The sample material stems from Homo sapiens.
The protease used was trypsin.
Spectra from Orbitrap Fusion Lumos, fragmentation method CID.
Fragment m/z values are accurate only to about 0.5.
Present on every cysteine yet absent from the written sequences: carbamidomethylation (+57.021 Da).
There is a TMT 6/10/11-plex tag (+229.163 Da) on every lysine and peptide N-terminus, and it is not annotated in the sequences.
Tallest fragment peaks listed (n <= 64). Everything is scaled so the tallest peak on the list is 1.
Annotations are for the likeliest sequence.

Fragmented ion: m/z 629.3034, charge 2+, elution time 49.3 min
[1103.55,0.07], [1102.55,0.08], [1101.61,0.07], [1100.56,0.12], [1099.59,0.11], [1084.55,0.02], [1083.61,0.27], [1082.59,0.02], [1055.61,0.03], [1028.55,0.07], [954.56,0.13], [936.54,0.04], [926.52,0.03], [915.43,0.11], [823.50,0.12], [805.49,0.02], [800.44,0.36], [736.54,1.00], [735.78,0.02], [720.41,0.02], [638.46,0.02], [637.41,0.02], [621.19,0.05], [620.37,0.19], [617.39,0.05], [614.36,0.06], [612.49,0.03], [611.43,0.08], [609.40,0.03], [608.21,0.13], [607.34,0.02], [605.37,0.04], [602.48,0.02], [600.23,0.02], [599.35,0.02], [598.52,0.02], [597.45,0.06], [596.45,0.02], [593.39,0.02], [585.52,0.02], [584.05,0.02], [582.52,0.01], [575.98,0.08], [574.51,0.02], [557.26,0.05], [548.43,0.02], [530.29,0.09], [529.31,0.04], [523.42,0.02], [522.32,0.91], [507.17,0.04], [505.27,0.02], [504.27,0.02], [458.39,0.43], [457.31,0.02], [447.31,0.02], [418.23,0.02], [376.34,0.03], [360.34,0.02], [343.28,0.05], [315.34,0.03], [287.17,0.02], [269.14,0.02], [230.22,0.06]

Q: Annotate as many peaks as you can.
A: 522.32 y4 | 800.44 y6 | 915.43 y7 | 343.28 b1 | 458.39 b2 | 736.54 b4 | 823.50 b5 | 954.56 b6 | 1083.61 b7 | 505.27 y4-NH3 | 805.49 b5-H2O | 936.54 b6-H2O | 315.34 a1 | 593.39 a3 | 926.52 a6 | 1055.61 a7 | 523.42 y4 13C | 1084.55 b7 13C

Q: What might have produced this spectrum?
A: LDYDSMER [99%]

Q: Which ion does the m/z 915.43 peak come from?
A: The m/z 915.43 peak is y7, meaning the last 7 residues (DYDSMER), charge 1+.

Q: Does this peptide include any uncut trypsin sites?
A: There are none.

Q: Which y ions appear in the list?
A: y4, y6 and y7.

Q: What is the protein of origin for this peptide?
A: FH1/FH2 domain-containing protein 1 (FHOD1, Q9Y613), residues 788 to 795.